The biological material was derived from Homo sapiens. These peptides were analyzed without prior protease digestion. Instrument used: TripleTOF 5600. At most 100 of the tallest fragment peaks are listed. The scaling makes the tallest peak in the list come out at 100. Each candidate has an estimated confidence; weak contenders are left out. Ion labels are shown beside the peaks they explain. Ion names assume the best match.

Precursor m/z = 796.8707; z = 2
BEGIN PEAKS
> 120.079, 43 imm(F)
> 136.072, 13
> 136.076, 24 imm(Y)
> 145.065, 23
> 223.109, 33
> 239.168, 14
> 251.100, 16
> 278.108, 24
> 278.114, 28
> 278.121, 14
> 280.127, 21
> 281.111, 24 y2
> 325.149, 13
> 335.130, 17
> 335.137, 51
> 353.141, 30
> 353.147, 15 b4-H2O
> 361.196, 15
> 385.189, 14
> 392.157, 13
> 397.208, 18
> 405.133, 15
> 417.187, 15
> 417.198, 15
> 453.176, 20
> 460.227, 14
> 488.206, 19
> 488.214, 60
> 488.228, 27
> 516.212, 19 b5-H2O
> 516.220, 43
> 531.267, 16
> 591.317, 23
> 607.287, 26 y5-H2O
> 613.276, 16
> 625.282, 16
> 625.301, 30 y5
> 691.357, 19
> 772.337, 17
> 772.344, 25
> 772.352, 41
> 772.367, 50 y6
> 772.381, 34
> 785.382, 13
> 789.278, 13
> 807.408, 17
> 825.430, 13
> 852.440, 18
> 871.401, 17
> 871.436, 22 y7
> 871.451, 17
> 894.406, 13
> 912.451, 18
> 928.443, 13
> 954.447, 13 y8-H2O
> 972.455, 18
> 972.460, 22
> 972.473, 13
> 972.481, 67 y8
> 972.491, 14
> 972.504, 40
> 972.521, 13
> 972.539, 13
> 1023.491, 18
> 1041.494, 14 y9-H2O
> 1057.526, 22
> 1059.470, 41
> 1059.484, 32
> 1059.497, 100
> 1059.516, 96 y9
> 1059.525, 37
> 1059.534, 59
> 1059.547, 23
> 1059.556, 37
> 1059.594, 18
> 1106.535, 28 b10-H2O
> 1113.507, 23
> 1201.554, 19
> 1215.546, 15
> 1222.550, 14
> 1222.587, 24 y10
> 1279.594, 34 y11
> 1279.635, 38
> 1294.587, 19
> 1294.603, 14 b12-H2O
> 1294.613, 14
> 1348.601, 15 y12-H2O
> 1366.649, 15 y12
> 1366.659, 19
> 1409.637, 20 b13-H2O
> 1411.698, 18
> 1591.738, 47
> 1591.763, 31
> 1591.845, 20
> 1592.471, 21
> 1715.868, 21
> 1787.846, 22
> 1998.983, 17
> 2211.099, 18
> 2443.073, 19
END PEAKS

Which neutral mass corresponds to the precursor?
It is 1591.727 Da, since (m/z − 1.00728) × 2 gives that value.

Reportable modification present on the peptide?
No, there is none to report.

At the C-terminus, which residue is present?
Phenylalanine, F.

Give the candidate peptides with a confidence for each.
1) EPSGYSTVFRSTDF - very high

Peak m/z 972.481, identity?
m/z 972.481 corresponds to y8, i.e. the last 8 residues (TVFRSTDF), charge 1+.

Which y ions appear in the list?
y2, y5, y6, y7, y8, y9, y10, y11 and y12.